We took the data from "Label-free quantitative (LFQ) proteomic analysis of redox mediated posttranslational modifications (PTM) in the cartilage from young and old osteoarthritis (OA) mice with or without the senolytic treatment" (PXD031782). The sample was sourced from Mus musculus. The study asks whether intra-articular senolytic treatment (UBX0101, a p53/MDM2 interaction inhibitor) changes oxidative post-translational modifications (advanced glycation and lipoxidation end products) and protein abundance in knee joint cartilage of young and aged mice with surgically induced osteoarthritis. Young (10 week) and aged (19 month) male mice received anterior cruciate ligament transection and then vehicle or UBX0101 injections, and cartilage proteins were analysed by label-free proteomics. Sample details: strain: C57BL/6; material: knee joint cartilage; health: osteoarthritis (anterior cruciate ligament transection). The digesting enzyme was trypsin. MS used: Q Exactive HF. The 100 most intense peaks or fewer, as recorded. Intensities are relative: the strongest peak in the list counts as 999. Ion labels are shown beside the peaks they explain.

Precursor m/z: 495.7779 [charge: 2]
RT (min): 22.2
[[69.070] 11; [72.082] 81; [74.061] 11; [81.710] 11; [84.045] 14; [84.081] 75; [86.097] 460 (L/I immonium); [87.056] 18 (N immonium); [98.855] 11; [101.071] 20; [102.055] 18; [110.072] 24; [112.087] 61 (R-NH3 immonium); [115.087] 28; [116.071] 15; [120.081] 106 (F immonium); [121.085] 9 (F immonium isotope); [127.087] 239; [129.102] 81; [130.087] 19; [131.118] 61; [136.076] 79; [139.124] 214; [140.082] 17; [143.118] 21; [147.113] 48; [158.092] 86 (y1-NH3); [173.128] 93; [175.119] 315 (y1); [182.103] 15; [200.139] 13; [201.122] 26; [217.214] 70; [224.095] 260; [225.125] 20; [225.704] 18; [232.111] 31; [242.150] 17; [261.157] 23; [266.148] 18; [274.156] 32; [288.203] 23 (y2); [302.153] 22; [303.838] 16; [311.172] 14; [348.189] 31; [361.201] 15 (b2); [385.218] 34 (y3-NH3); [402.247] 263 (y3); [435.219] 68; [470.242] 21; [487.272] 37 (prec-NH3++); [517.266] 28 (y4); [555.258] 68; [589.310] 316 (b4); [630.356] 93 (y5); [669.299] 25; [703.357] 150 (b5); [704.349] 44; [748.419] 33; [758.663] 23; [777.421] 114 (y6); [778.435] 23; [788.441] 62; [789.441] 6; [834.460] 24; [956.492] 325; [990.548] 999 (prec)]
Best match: [Carbamidomethyl]-RFIDNLR
Match confidence: moderate